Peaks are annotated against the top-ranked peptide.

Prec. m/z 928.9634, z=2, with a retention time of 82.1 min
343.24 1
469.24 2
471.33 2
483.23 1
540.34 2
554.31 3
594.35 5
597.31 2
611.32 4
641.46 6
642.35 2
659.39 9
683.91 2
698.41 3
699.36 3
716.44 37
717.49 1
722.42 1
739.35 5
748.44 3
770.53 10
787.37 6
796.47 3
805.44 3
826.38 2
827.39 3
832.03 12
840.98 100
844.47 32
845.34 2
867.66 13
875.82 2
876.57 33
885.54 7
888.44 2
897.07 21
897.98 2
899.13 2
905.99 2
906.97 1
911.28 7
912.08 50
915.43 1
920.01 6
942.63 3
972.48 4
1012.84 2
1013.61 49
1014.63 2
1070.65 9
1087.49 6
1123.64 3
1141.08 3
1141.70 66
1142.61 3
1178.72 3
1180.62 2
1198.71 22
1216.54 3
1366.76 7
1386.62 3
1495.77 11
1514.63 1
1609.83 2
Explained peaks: 659.39: y7 | 716.44: y8 +G | 787.37: y9 +A | 844.47: y10 +G | 972.48: y12 +GA | 1087.49: y13 +D | 1216.54: y14 +E | 1386.62: y16 +GL | 471.33: b2 +[TMT6plex]-LQ | 641.46: b4 +GL | 770.53: b5 +E | 885.54: b6 +D | 942.63: b7 +G | 1013.61: b8 +A | 1070.65: b9 +G | 1141.70: b10 +A | 1198.71: b11 +G | 1366.76: b13 +PA | 1495.77: b14 +E | 1609.83: b15 +N | 698.41: y8-H2O | 699.36: y8-NH3 | 826.38: y10-H2O | 827.39: y10-NH3 | 867.66: b6-H2O | 1123.64: b10-H2O | 920.01: parent-H2O^2 | 717.49: y8 iso1 | 845.34: y10 iso1 | 1014.63: b8 iso1 | 1142.61: b10 iso1
Call: [TMT6plex]-LQGLEDGAGAGPAENAAS, 99%
Modified residues: a TMT 6/10/11-plex tag on the N-terminus; Molecular formula: C74[13C]4H126N21[15N]O30; Calculated monoisotopic mass: 1855.9115 Da; Matched intensity: 54%; Protein: KICSTOR complex protein kaptin (KPTN, Q9Y664); Position in protein: 419-436

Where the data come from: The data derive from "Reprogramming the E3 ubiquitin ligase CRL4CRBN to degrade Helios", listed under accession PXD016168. The biological source of the sample is Homo sapiens. Experimental condition: run type: fraction series; strain: Jurkat; material: cells; health: T-cell acute lymphoblastic leukemia cell line; time: 4 hours; tmt channels: vehicle (DMSO) x3, ALV1 1 µM, ALV2 1 µM; fraction: 8. Cleaved with trypsin. Precursors were fragmented using CID; instrument: Orbitrap Fusion Lumos. Low-resolution MS/MS; allow 0.5 m/z on fragment masses.